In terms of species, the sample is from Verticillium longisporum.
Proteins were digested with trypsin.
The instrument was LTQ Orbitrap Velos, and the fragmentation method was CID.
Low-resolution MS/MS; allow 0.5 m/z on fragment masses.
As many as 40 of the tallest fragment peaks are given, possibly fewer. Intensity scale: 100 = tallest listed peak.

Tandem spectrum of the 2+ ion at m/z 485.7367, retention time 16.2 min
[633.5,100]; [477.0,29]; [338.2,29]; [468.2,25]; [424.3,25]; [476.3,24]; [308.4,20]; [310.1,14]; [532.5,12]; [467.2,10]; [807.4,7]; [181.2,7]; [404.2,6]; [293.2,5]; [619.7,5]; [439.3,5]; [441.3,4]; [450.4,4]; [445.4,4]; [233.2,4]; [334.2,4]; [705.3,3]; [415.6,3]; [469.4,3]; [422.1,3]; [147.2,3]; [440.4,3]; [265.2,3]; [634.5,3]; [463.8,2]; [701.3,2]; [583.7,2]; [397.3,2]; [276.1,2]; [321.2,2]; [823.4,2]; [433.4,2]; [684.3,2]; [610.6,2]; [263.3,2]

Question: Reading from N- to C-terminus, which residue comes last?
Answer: Lysine [K].

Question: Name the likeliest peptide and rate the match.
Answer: YC(pam)TSGAGIK 0.90

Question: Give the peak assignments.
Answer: 147.2 = y1; 308.4 = y7-H2O²⁺; 310.1 = a2; 338.2 = b2; 439.3 = b3; 445.4 = y5; 477.0 = parent-H2O²⁺; 532.5 = y6; 633.5 = y7; 634.5 = y7 13C